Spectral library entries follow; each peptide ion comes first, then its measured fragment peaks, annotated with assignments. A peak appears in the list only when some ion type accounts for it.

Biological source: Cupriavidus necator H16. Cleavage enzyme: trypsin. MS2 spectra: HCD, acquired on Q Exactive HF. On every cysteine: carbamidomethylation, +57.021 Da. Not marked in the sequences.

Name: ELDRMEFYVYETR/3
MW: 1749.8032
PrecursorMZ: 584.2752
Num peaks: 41
136.076 100 imm(Y)
158.093 3 y(1)-NH3
175.119 9 y(1)
215.139 7 a(2)
235.144 19 YV-CO internal
259.140 5 y(2)-NH3
263.139 8 YV internal
276.167 33 y(2)
283.144 4 FY-CO internal
284.640 6 y(4)++
293.114 3 YE internal
311.139 2 FY internal
334.174 2 y(5)++
358.161 3 b(3)
387.200 2 y(3)-H2O
405.209 19 y(3)
496.252 8 b(4)-H2O
532.220 1 DRME internal
550.262 1 y(4)-H2O
551.248 2 y(4)-NH3
568.273 85 y(4)
627.293 7 b(5)-H2O
645.305 1 b(5)
667.342 52 y(5)
697.334 2 y(10)++
746.348 3 a(6)
754.845 9 y(11)++
756.335 26 b(6)-H2O
774.345 19 b(6)
811.388 1 y(12)++
830.405 20 y(6)
893.418 5 a(7)
903.403 24 b(7)-H2O
921.415 32 b(7)
977.474 6 y(7)
1056.481 8 a(8)
1066.467 15 b(8)-H2O
1084.478 22 b(8)
1155.557 2 a(9)
1165.540 2 b(9)-H2O
1183.549 3 b(9)
Confidence: firm